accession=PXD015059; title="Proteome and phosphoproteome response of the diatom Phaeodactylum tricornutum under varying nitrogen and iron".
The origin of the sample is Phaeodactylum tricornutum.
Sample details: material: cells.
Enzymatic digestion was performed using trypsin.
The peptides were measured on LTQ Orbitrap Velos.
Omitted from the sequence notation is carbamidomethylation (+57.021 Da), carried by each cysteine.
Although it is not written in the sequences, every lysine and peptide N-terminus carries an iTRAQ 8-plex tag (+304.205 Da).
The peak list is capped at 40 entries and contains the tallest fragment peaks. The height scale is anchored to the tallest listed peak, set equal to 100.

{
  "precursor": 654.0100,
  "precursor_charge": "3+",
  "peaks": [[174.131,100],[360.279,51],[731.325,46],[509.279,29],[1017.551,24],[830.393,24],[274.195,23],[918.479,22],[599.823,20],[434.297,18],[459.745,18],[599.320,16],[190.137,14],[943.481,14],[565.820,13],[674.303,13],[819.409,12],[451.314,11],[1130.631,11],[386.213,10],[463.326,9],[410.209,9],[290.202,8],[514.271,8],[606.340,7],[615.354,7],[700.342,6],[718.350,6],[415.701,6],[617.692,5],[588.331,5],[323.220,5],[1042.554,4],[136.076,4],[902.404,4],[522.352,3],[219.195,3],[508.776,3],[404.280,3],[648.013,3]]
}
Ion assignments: 731.325: y7 | 1017.551: b7 | 830.393: y8 | 918.479: b6 | 943.481: y9 | 674.303: y6 | 819.409: b5 | 1130.631: b8 | 386.213: y3 | 514.271: y5 | 415.701: y8^2 | 1042.554: y10 | 648.013: prec-H2O^3
Matches:
1. EGQAEVVLVGCGAPNR 0.99
Elemental formula: C75[13C]7H138N25[15N]O27S
Precursor mass error: -3.5 ppm
Matched intensity: 33%
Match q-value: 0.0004
Protein match: Gfo/Idh/MocA-like oxidoreductase N-terminal domain-containing protein (PHATRDRAFT_49287, B7GA38)
Location: 808-823
Neutral mass: 1959.008 Da